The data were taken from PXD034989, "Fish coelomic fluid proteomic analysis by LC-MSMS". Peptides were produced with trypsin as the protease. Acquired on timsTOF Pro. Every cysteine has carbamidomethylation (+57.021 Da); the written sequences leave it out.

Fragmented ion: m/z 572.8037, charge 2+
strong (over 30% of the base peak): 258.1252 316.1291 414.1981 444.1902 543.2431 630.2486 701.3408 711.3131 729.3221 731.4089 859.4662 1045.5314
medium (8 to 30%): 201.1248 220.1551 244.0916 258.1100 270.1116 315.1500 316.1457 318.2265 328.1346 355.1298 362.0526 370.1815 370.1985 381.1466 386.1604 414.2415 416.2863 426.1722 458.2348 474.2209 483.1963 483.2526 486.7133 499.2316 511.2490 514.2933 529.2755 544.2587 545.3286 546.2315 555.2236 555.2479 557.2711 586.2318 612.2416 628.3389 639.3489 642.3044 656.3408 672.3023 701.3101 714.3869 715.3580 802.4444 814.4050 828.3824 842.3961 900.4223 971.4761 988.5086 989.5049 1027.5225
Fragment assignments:
416.29: y4
545.33: y5 +E
731.41: y6 +W
802.44: y7 +A
859.47: y8 +G
988.51: y9 +E
1045.53: y10 +G
414.20: b5
729.32: b7 +WE
828.38: b8 +V
714.39: y6-NH3
971.48: y9-NH3
1027.52: y10-H2O
711.31: b7-H2O
244.09: internal GEG
258.11: internal EGA
444.19: internal EGAW
What it could be:
* VGEGAWEVLGK (75%)
* VGEGAWEVIGK (20%)
Neutral mass: 1143.593 Da